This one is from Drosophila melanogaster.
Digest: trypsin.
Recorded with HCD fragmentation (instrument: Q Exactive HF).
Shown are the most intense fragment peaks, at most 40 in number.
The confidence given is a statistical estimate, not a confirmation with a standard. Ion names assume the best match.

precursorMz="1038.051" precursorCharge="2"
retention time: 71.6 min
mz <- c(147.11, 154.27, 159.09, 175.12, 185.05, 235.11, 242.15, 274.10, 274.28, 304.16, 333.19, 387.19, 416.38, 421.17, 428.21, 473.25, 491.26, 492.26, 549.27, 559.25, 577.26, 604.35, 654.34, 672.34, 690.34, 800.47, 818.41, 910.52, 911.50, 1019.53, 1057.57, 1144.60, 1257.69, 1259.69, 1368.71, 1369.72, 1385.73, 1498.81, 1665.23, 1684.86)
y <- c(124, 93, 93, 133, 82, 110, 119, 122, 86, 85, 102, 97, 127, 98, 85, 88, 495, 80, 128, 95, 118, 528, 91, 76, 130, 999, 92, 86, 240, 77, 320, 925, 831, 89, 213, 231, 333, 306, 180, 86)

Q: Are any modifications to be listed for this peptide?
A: No, there is none to report.

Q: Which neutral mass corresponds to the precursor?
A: 2074.087 Da, calculated as (m/z − 1.00728) × 2.

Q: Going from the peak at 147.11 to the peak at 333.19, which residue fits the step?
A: For a gap of 186.08, the match is tryptophan (W), with residue mass 186.08.

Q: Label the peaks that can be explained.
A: 800.47: y7 | 1144.60: y10 | 1257.69: y11 | 604.35: y5 | 491.26: y4 | 1385.73: y12 | 1057.57: y9 | 1498.81: y13 | 911.50: y8-NH3 | 1369.72: y12-NH3 M+1 | 1368.71: y12-NH3 | 690.34: b7 | 549.27: a6 | 147.11: y1 | 274.10: SGE internal | 242.15: LQ internal | 577.26: b6 | 235.11: FS internal | 333.19: y2 | 421.17: FSGE internal | 387.19: SGEL internal | 559.25: b6-H2O | 159.09: immonium W | 818.41: b8 | 473.25: y4-H2O | 910.52: y8-H2O | 1684.86: y15 | 428.21: GELQ internal | 304.16: b3 | 672.34: b7-H2O

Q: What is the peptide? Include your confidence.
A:
1) GVFSGELQLSEQPVLGTWK (prob. 0.90)

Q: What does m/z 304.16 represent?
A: Ion b3 is the peak at m/z 304.16: the first 3 residues (GVF), charge 1+.

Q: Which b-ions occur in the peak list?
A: b3, b6, b7 and b8.

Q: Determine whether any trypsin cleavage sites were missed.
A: No missed sites.

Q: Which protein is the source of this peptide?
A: CD109 antigen (Tep2, Q9NFV7), residues 174 to 192; number of other genes with the same peptide: 1.